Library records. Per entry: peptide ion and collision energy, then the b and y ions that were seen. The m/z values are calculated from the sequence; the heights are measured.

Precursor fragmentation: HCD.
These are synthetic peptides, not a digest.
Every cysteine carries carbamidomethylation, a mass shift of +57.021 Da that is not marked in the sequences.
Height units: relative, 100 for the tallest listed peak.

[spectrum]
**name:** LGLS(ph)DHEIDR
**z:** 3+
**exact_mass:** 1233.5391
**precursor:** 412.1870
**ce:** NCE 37
171.113 12 b2
175.119 94 y1
290.146 19 y2
335.169 48 y5++
392.683 9 y6++
403.230 54 y3
532.273 100 y4
669.331 61 y5
784.358 22 y6

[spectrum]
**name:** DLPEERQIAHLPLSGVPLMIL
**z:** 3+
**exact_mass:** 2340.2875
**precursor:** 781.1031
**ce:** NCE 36
132.102 6 y1
229.118 3 b2
245.186 28 y2
376.226 3 y3
586.363 6 y5
595.302 16 b10++
651.844 21 b11++
700.370 5 b12++
756.912 10 b13++
800.428 6 b14++
828.939 47 b15++
878.473 100 b16++
926.999 9 b17++
981.500 3 b8
983.541 40 b18++
1049.062 11 b19++
1052.537 5 b9
1189.596 5 b10
1302.680 11 b11

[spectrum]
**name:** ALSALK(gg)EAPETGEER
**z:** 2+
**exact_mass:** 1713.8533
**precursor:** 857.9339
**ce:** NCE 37
175.119 22 y1
185.128 23 b2
272.160 22 b3
304.162 18 y2
343.198 15 b4
456.282 4 b5
490.226 7 y4
591.273 20 y5
720.316 6 y6
817.369 100 y7
888.406 77 y8
1017.448 77 y9
1259.586 42 y10
1372.670 19 y11
1443.707 5 y12
1530.739 6 y13

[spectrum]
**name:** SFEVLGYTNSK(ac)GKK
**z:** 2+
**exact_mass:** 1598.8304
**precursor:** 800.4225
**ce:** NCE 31
147.113 3 y1
235.108 41 b2
332.229 5 y3
364.150 67 b3
463.219 25 b4
484.264 1 y8++
502.335 4 y4
512.775 5 y9++
569.317 12 y10++
576.303 4 b5
589.367 5 y5
618.851 10 y11++
633.324 2 b6
683.372 7 y12++
703.410 8 y6
804.457 22 y7
967.521 20 y8
1024.542 100 y9
1137.626 57 y10
1236.695 14 y11
1365.737 6 y12